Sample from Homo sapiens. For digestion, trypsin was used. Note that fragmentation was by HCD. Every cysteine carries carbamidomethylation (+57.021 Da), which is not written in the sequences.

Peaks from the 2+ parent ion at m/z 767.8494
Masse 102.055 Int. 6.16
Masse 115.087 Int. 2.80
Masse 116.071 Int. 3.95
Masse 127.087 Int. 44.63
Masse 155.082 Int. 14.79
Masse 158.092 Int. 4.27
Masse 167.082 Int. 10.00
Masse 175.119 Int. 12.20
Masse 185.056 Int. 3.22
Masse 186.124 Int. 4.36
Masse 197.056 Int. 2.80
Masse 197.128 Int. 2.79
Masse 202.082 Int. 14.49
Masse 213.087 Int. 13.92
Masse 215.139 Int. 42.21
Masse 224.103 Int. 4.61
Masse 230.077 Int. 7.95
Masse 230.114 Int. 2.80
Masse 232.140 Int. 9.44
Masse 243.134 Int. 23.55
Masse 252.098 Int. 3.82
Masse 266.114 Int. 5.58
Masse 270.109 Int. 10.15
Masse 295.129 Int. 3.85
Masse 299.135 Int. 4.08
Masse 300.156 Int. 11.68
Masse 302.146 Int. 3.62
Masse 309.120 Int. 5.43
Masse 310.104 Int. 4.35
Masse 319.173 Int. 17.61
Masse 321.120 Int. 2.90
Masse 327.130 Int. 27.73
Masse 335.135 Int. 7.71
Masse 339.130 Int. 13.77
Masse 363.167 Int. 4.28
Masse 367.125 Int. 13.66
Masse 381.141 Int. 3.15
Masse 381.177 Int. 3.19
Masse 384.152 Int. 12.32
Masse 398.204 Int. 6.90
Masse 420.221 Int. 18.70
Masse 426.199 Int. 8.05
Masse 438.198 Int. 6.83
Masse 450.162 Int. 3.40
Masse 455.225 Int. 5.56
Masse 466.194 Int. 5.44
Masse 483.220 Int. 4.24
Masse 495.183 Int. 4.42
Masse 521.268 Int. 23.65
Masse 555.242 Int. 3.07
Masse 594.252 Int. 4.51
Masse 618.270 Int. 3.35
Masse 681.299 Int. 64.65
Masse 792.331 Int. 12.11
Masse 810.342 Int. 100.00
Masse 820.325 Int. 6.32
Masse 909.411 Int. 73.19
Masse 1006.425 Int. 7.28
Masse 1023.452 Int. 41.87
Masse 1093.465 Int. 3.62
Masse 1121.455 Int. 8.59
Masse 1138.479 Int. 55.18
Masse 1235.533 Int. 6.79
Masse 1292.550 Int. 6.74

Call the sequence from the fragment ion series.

With a charge of 2+, the precursor at m/z 767.8494 amounts to 1533.684 Da as a neutral molecule.

In the y series, reading runs from the C-terminus and begins at water plus a proton (19.018):
y1 175.119: +156.101 = R
y2 232.140: +57.021 = G
y3 319.173: +87.033 = S
y4 420.221: +101.048 = T
y5 521.268: +101.047 = T
y6 681.299: +160.031 = C(+57.02)
y7 810.342: +129.043 = E
y8 909.411: +99.069 = V
y9 1023.452: +114.041 = N
y10 1138.479: +115.027 = tentatively D
y11 1235.533: +97.054 = P
y12 1292.550: +57.017 = G
MH+ exceeds the last y ion by 242.14, corresponding to a gap, perhaps E + L/I, or K + N

Reading the b ions from the N-terminus, with a proton (1.007) as the start:
b2 243.134: +242.127 = a gap, perhaps E + L/I, or K + N
b3 300.156: +57.022 = G

That gives <gap 242.127>GP<gap 115.027>NVECTTSGR; these steps do not settle the rest.

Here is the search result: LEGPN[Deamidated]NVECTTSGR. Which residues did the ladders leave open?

LE accounts for the 242.127 gap (calc. 242.127).
N[Deamidated] accounts for the 115.027 gap (calc. 115.027).
Calculated mass 1533.673 Da; observed 1533.684 Da.

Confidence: near certain, 99%
Fragment annotation: 102.06 [immonium E], 127.09 [int GP-CO], 155.08 [int GP], 158.09 [y1-NH3], 175.12 [y1], 202.08 [int N[Deamidated]N-CO], 213.09 [int PN[Deamidated]], 215.14 [a2], 230.08 [int N[Deamidated]N], 232.14 [y2], 243.13 [b2], 270.11 [int GPN[Deamidated]], 300.16 [b3], 302.15 [y3-NH3], 319.17 [y3], 327.13 [int PN[Deamidated]N], 384.15 [int GPN[Deamidated]N], 420.22 [y4], 426.20 [int PN[Deamidated]NV], 450.16 [int CTTS], 521.27 [y5], 555.24 [int PN[Deamidated]NVE], 618.27 [y11 2+], 681.30 [y6], 792.33 [y7-H2O], 810.34 [y7], 909.41 [y8], 1006.43 [y9-NH3], 1023.45 [y9], 1121.46 [y10-NH3], 1138.48 [y10], 1235.53 [y11], 1292.55 [y12]